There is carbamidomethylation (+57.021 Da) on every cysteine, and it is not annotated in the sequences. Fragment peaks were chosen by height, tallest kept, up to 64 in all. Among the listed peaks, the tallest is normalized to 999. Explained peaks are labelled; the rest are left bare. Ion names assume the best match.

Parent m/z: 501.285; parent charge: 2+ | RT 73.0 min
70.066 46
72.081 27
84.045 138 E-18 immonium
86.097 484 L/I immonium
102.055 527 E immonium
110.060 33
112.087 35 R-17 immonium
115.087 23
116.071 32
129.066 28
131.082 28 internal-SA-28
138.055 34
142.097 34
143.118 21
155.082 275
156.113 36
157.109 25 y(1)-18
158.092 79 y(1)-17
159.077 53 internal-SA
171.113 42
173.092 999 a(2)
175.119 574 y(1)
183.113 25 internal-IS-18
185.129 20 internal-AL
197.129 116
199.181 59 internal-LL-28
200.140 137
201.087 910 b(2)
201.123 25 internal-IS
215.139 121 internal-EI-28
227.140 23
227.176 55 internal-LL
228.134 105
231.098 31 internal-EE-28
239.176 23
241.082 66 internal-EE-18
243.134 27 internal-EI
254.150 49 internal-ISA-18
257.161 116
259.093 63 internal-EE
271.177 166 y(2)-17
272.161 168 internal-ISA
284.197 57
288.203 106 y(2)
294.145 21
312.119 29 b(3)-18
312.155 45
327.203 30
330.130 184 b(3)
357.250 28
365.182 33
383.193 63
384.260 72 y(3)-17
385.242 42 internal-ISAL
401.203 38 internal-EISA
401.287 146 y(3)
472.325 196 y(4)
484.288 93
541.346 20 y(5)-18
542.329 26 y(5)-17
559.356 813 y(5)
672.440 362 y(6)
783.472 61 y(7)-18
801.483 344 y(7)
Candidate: AEEISALLR 0.99
Formula: C43H76N12O15
Theoretical neutral mass: 1000.5553 Da
Backbone bonds with an ion: 7 of 8
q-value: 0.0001
From protein: ATP synthase subunit alpha (atpA, P63675)
Species: Staphylococcus aureus
Measured neutral mass: 1000.555 Da
Stretches of unproven order: A1-E2

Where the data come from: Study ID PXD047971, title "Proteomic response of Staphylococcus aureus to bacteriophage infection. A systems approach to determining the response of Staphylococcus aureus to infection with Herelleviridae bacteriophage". Species sampled: Staphylococcus aureus. Experimental condition: strain: SA191REV (sequence type 239); material: cells; medium: LB. Enzyme used for proteolysis: trypsin. Instrument used: Q Exactive HF.